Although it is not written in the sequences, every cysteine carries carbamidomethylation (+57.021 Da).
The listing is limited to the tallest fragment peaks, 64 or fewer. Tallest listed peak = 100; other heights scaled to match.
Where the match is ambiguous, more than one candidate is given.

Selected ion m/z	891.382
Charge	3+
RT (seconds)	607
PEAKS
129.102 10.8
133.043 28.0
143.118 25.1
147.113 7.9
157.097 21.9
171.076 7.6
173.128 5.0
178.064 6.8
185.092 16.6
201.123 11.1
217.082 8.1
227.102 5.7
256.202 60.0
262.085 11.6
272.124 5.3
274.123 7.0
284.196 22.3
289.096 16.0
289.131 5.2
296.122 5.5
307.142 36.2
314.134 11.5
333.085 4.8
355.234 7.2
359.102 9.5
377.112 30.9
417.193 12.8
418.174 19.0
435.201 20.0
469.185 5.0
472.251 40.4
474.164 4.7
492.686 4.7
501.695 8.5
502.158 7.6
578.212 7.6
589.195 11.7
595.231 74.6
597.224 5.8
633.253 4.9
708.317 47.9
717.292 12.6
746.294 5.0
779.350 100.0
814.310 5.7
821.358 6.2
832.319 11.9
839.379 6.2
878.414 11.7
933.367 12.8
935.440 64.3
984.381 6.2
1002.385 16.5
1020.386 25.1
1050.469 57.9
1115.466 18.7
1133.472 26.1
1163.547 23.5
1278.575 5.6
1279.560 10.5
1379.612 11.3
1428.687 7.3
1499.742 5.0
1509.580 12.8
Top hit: SPECDKDTSICTDLDGVALCQCK - 0.99
Molecular formula: C105H174N30O43S4
Share of listed intensity explained: 81%
Bond coverage: 21 of 22
Order not fixed by the main ion series: S1-P2
Peaks accounted for: 129.102 = y1-H2O; 133.043 = imm(C(cam)); 147.113 = y1; 157.097 = a2; 173.128 = int(SI-CO); 185.092 = b2; 201.123 = int(SI); 217.082 = int(DT); 227.102 = int(PE); 262.085 = int(CT); 272.124 = int(DGV); 274.123 = int(IC); 284.196 = int(VAL); 289.096 = int(CQ); 289.131 = y2-H2O; 296.122 = b3-H2O; 307.142 = y2; 314.134 = b3; 359.102 = int(CTD-H2O); 377.112 = int(CTD); 417.193 = y3-H2O; 418.174 = y3-NH3; 435.201 = y3; 474.164 = b4; 501.695 = b9-H2O^2; 502.158 = int(PECD); 578.212 = y4-NH3; 589.195 = b5; 595.231 = y4; 708.317 = y5; 717.292 = b6; 746.294 = b13-H2O^2; 779.350 = y6; 814.310 = b7-H2O; 832.319 = b7; 878.414 = y7; 933.367 = b8; 935.440 = y8; 1002.385 = b9-H2O; 1020.386 = b9; 1050.469 = y9; 1115.466 = b10-H2O; 1133.472 = b10; 1163.547 = y10; 1278.575 = y11; 1379.612 = y12; 1509.580 = b13

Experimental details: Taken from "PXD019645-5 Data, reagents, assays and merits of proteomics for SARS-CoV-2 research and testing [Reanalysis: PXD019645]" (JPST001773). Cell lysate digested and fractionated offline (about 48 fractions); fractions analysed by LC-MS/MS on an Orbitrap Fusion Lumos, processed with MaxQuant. Enzyme: trypsin. Mass spectrometer: Orbitrap Fusion Lumos.